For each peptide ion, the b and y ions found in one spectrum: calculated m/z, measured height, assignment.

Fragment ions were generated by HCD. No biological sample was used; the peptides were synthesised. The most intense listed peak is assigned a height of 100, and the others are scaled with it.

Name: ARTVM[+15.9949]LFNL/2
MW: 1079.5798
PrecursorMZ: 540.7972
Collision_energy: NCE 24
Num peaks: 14
132.102 15 y1
246.145 62 y2
288.152 10 b5++
344.694 19 b6++
393.213 12 y3
418.228 28 b7++
428.262 8 b4
475.250 30 b8++
506.297 4 y4
575.297 36 b5
653.333 3 y5
688.381 78 b6
835.449 100 b7
949.492 39 b8

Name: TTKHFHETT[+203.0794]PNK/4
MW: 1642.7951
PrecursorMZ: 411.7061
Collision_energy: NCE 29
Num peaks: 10
147.113 16 y1
203.103 10 b2
261.156 3 y2
358.208 30 y3
376.696 9 b6++
441.217 15 b7++
481.241 100 y10+++
491.741 9 b8++
615.325 3 b5
881.426 4 b7

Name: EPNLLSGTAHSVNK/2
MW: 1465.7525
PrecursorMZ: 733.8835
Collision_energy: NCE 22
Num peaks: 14
261.156 19 y2
447.256 19 y4
454.230 19 b4
567.314 19 b5
584.315 12 y5
620.836 25 y12++
654.346 6 b6
655.352 12 y6
669.362 38 y13++
756.400 6 y7
813.421 31 y8
900.453 100 y9
1013.537 44 y10
1206.611 6 b12

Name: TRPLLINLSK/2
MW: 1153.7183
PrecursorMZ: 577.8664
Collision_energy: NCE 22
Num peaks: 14
147.113 50 y1
234.145 73 y2
258.156 63 b2
347.229 13 y3
404.756 24 b7++
461.298 34 b8++
504.814 34 b9++
574.356 18 y5
581.377 28 b5
694.461 37 b6
808.504 54 b7
897.577 100 y8
921.588 80 b8
1008.620 64 b9

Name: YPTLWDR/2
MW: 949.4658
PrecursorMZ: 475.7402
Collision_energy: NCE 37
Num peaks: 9
175.119 50 y1
261.123 8 b2
290.146 8 y2
362.171 2 b3
394.208 15 y6++
476.225 36 y3
589.309 55 y4
690.357 100 y5
787.410 36 y6